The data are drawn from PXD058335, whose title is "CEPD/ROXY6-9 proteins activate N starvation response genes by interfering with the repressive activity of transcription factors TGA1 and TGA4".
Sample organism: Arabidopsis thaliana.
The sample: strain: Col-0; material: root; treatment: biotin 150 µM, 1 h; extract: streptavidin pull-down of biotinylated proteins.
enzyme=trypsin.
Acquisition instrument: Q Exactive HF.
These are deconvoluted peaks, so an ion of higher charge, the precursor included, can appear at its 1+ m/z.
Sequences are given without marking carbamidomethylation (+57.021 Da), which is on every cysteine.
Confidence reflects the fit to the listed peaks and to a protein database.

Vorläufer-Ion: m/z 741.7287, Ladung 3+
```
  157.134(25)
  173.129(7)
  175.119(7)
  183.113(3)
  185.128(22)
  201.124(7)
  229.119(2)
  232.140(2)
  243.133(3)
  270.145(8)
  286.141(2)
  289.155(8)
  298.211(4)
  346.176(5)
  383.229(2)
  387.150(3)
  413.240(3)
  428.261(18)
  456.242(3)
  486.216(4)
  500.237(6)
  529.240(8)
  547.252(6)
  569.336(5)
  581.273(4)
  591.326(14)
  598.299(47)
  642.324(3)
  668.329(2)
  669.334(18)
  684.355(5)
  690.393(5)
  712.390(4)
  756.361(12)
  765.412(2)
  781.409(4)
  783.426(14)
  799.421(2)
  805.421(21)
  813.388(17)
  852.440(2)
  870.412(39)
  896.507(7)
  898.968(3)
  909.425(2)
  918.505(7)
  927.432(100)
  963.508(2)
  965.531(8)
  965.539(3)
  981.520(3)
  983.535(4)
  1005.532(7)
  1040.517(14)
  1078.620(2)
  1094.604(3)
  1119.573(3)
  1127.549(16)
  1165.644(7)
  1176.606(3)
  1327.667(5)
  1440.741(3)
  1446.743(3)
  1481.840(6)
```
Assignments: 175.119 -> y1 +R, 598.299 -> y4 +PYY, 669.334 -> y5 +A, 756.361 -> y6 +S, 813.388 -> y7 +G, 870.412 -> y8 +G, 927.432 -> y9 +G, 1040.517 -> y10 +L, 1127.549 -> y11 +S, 1327.667 -> y13 +SL, 1440.741 -> y14 +L, 185.128 -> b2 +AI, 298.211 -> b3 +L, 413.240 -> b4 +D, 684.355 -> b7 +GVD, 783.426 -> b8 +V, 896.507 -> b9 +L, 983.535 -> b10 +S, 581.273 -> y4-NH3, 909.425 -> y9-H2O, 765.412 -> b8-H2O, 965.531 -> b10-H2O, 1078.620 -> b11-H2O, 1165.644 -> b12-H2O, 157.134 -> a2, 173.129 -> int(LS-CO), 183.113 -> int(LS-H2O), 201.124 -> int(LS), 229.119 -> int(LD), 286.141 -> int(LDG), 387.150 -> int(DGVD)
Peptide: AILDGVDVLSLSLGGGSAPYYR (0.99)
PTMs: none
Formula: C100H159N25O32
Calculated monoisotopic mass: 2222.1583 Da
Cleavages seen: 16 of 21
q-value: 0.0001
Order taken from the database: A1-I2, G5-D7, P19-Y21